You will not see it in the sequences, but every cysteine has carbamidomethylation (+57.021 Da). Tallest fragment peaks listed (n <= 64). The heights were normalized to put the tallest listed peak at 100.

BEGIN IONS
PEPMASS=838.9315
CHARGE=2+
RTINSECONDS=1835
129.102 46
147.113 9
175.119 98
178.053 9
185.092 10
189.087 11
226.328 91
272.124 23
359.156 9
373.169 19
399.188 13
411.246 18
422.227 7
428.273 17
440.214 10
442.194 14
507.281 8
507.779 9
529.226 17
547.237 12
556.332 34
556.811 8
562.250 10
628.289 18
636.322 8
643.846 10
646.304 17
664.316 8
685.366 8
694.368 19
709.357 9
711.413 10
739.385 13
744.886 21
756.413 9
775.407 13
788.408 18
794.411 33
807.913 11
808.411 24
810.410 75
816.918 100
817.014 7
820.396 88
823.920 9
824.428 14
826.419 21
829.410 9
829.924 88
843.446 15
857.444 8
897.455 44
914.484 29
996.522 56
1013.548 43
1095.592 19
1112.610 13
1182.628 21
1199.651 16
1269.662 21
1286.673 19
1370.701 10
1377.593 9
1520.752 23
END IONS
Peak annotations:
y1 +R 175.12
y3 +PR 428.27
y4 +Q 556.33
y5 +E 685.37
y6 +A 756.41
y7 +S 843.45
y8 +A 914.48
y9 +V 1013.55
y9++ 507.28
y10 +V 1112.61
y10++ 556.81
y11 +S 1199.65
y12 +S 1286.67
y12++ 643.85
y13++ +T 694.37
y14++ +T 744.89
y15++ +S 788.41
b2 +TS 189.09
b7 664.32
y3-NH3 411.25
y6-NH3 739.39
y7-NH3 826.42
y8-NH3 897.46
y9-NH3 996.52
y10-NH3 1095.59
y11-NH3 1182.63
y12-NH3 1269.66
y13-NH3 1370.70
b3-H2O 272.12
b4-H2O 373.17
b6-H2O 547.24
b7-H2O 646.30
a7 636.32
prec-H2O++ 829.92
ASAE internal 359.16
y9++ iso1 507.78
Proposed sequence: TSTTSSVVASAEQPRR (99%)
PTMs: none | Chemical formula: C67H117N23O27 | Monoisotopic mass: 1675.8489 Da | Error: -0.3 ppm | Share of listed intensity explained: 54% | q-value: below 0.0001 | Taxon: Rattus norvegicus | Precursor neutral mass: 1675.848 Da | Residues the ladder does not order: P14-R15

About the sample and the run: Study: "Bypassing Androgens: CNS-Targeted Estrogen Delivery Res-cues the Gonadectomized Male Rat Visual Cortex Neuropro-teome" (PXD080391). The sample comes from Rattus norvegicus. Sample conditions: strain: Brown Norway; material: visual cortex; treatment: orchiectomy. Proteins were cut into peptides with trypsin. The mass spectrometer was Orbitrap Exploris 480.